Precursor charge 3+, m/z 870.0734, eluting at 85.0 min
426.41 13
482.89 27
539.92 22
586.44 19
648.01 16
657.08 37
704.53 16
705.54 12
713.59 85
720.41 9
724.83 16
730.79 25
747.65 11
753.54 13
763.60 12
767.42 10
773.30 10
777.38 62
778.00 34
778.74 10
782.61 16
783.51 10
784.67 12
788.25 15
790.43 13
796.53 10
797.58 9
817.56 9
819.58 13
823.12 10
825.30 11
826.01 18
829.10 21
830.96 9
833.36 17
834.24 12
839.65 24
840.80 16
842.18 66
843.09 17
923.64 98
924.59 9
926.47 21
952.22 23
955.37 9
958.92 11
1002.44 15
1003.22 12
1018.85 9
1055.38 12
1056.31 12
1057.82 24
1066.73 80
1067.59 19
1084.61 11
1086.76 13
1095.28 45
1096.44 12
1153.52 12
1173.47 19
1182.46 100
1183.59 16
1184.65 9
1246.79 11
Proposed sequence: HRTPC[Carbamidomethyl]AQLNSFLQEYGTQGC[Propionamide]QV
Conf.: fairly confident, 90%
Modifications: carbamidomethylation on C5 and propionamide on C20
Elemental formula: C110H170N34O36S2
Intensity explained: 51%
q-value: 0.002
Measured neutral mass: 2607.198 Da
Fragment assignments:
426.41 → b7²⁺
482.89 → b8²⁺
539.92 → b9²⁺
657.08 → b11²⁺
713.59 → b12²⁺
777.38 → b13²⁺
842.18 → b14²⁺
923.64 → b15²⁺
926.47 → y8
952.22 → b16²⁺
1002.44 → b17²⁺
1055.38 → y9
1066.73 → b18²⁺
1095.28 → b19²⁺
1182.46 → b20²⁺

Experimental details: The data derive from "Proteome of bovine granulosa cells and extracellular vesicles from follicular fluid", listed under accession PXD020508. The biological source of the sample is Bos taurus. Recorded for this sample: material: follicular fluid extracellular vesicles; setting: small antral follicles 3-6 mm; extract: SDS-PAGE 10 bands, in-gel trypsin digest. Cleaved with trypsin. Source instrument: LTQ Orbitrap Velos. MS2 resolution: low (0.5 m/z tolerance).